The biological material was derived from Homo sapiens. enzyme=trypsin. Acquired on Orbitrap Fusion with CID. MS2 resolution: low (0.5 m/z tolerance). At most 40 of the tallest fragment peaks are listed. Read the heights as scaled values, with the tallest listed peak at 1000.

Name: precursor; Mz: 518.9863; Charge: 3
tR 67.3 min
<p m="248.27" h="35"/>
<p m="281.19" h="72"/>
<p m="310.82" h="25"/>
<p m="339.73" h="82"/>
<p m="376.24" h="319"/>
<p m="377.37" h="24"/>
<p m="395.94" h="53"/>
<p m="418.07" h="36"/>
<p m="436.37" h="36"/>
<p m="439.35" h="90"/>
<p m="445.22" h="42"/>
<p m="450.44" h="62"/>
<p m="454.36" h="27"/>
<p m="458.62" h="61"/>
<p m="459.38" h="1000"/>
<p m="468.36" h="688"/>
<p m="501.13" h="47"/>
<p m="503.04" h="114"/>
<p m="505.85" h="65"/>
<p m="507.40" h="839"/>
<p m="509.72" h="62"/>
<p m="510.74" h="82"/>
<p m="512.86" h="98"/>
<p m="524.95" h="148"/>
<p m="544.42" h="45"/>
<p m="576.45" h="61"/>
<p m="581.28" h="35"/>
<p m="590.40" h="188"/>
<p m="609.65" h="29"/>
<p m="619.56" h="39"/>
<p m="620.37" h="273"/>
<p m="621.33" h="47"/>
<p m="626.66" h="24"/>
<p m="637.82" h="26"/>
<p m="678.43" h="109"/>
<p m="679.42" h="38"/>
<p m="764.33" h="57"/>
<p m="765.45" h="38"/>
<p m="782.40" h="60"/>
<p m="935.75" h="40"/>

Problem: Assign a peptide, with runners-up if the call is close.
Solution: (+229.16)-HTPLSK(+42.01)LMK(+229.16)
Match probability: 99%

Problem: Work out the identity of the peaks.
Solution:
y1 +K(+229.16) 376.24
y2 +M 507.40
y3 +L 620.37
y3++ 310.82
y4++ +K(+42.01) 395.94
y5++ +S 439.35
y7++ +PL 544.42
b4 678.43
b4++ 339.73
b7++ +SK(+42.01)L 524.95
b8++ +M 590.40
b6-H2O++ 459.38
b6++ or b2 468.36
y1 13C 377.37
y3 13C 621.33
b4 13C 679.42

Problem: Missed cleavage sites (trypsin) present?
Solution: None.

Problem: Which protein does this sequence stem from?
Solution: Small ubiquitin-related modifier 3 (SUMO3, P55854), residues 36 to 44 (other genes whose proteins hold it: 1).

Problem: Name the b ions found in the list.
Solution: b4, b7 and b8.